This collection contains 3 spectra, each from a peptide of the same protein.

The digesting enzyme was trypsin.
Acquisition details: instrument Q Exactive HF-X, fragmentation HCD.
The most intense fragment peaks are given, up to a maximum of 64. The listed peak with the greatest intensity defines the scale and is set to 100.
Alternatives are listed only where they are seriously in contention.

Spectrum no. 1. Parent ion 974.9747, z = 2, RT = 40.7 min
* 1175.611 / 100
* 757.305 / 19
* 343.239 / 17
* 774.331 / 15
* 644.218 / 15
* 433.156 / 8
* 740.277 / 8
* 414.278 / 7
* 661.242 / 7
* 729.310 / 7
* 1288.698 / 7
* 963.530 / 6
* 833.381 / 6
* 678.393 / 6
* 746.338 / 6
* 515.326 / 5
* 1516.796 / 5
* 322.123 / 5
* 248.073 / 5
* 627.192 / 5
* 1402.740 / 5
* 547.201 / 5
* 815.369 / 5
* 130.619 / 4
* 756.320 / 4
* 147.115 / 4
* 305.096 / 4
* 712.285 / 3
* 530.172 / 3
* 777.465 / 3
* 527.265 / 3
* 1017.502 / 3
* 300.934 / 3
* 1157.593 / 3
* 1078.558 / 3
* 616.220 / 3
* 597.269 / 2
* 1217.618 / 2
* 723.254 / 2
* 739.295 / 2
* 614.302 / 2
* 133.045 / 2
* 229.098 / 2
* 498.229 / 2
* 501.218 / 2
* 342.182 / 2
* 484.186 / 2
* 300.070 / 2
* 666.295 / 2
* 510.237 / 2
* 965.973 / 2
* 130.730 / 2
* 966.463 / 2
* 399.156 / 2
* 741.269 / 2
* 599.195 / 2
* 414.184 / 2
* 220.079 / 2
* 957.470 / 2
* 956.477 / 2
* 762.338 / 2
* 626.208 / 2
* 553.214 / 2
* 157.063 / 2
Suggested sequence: C[+57.0215]SGQNNIPDGEVYTAPVK - 0.99
Ion assignments: y1 at 147.115 | y3 at 343.239 | y4 at 414.278 | y5 at 515.326 | y6 at 678.393 | y7 at 777.465 | y9 at 963.530 | y10 at 1078.558 | y11 at 1175.611 | y12 at 1288.698 | y13 at 1402.740 | y14 at 1516.796 | b2 at 248.073 | b3 at 305.096 | b4 at 433.156 | b5 at 547.201 | b6 at 661.242 | b7 at 774.331 | y11-H2O at 1157.593 | b5-NH3 at 530.172 | b6-NH3 at 644.218 | b7-H2O at 756.320 | b7-NH3 at 757.305 | a1 at 133.045 | a2 at 220.079 | a7 at 746.338 | precursor-H2O^2 at 965.973 | precursor-NH3^2 at 966.463 | int NN at 229.098 | int NNI at 342.182 | int PDGE at 399.156 | int PDGEV at 498.229

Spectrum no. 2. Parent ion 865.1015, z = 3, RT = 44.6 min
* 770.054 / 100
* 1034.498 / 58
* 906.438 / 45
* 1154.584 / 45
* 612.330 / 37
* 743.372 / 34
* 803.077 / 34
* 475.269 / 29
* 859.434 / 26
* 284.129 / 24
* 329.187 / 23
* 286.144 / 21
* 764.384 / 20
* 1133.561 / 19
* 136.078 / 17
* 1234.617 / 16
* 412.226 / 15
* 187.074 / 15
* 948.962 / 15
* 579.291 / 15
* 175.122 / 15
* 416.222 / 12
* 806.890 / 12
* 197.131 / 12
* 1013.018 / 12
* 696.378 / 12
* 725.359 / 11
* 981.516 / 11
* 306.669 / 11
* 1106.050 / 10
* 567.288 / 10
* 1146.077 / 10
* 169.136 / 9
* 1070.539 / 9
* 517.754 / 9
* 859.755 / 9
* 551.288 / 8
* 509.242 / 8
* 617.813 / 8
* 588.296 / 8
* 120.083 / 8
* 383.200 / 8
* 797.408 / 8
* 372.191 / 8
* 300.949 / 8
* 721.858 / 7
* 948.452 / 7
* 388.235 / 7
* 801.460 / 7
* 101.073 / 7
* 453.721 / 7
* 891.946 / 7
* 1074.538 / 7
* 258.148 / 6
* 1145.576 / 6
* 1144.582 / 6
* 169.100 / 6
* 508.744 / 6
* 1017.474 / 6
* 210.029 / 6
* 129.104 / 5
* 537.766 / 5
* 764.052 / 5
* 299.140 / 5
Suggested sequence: ADVPADKNGIYSQTVQYMHSNVR - 0.99
Ion assignments: y1 at 175.122 | y3 at 388.235 | y4 at 475.269 | y5 at 612.330 | y5^2 at 306.669 | y6 at 743.372 | y6^2 at 372.191 | y7 at 906.438 | y7^2 at 453.721 | y8 at 1034.498 | y8^2 at 517.754 | y9 at 1133.561 | y9^2 at 567.288 | y10 at 1234.617 | y10^2 at 617.813 | y12^2 at 725.359 | y13^2 at 806.890 | y15^2 at 891.946 | y16^2 at 948.962 | y17^2 at 1013.018 | y18^2 at 1070.539 | y19^2 at 1106.050 | y20^2 at 1154.584 | y20^3 at 770.054 | y21^3 at 803.077 | b2 at 187.074 | b3 at 286.144 | b4 at 383.200 | b10 at 981.516 | b11 at 1144.582 | y8-NH3 at 1017.474 | y8-H2O^2 at 508.744 | y8-NH3^2 at 509.242 | y20-H2O^2 at 1145.576 | b14-H2O^2 at 721.858 | a3 at 258.148 | int PA at 169.100 | int VP-CO at 169.136 | int VP at 197.131 | int PAD at 284.129 | int QTV at 329.187 | int PADK at 412.226 | int SQTV at 416.222 | immonium Q at 101.073 | immonium Y at 136.078 | y20-H2O^2 iso1 at 1146.077

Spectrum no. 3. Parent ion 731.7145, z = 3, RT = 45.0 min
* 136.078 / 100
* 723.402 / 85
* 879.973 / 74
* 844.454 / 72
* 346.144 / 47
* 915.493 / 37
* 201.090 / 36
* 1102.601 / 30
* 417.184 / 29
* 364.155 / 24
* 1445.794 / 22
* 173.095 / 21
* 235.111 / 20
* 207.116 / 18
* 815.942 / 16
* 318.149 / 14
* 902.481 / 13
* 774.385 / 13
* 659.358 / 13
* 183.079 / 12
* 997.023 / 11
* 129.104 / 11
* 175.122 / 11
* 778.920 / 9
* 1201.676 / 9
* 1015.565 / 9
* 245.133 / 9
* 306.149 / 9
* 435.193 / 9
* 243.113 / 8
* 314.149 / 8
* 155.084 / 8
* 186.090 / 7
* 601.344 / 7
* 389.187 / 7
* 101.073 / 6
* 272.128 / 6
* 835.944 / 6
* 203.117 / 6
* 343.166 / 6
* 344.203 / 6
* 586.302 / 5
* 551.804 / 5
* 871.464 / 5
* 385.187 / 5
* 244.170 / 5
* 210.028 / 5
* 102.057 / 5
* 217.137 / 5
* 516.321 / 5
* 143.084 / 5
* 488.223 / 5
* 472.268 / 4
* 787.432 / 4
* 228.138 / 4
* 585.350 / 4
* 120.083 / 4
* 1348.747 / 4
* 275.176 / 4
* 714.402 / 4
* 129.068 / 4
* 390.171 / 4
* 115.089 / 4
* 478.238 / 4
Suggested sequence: EAYAAGGQPFVSLKDNQIER - 0.99
Ion assignments: y1 at 175.122 | y5 at 659.358 | y6 at 774.385 | y7 at 902.481 | y8 at 1015.565 | y9 at 1102.601 | y9^2 at 551.804 | y10 at 1201.676 | y10^2 at 601.344 | y11 at 1348.747 | y12 at 1445.794 | y12^2 at 723.402 | y13^2 at 787.432 | y14^2 at 815.942 | y15^2 at 844.454 | y16^2 at 879.973 | y17^2 at 915.493 | y18^2 at 997.023 | b2 at 201.090 | b3 at 364.155 | b4 at 435.193 | y12-H2O^2 at 714.402 | y13-NH3^2 at 778.920 | y15-NH3^2 at 835.944 | y16-NH3^2 at 871.464 | b2-H2O at 183.079 | b3-H2O at 346.144 | b4-H2O at 417.184 | b5-H2O at 488.223 | a1 at 102.057 | a2 at 173.095 | int AA-CO at 115.089 | int AG at 129.068 | int AA at 143.084 | int GQ at 186.090 | int AY-CO at 207.116 | int PF-CO at 217.137 | int AY at 235.111 | int NQ at 243.113 | int PF at 245.133 | int AYA at 306.149 | int AGGQ at 314.149 | int PFV at 344.203 | immonium Q at 101.073 | immonium F at 120.083 | immonium Y at 136.078

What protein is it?
Aminopeptidase (BTBSAS_200005, A0A1D2L015, Brochothrix thermosphacta).

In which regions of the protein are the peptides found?
EAYAAGGQPFVSLKDNQIER (44-63), ADVPADKNGIYSQTVQYMHSNVR (104-126), CSGQNNIPDGEVYTAPVK (206-223).

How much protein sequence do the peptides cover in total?
Residues covered: 61; residues in the protein: 371; coverage: 16%.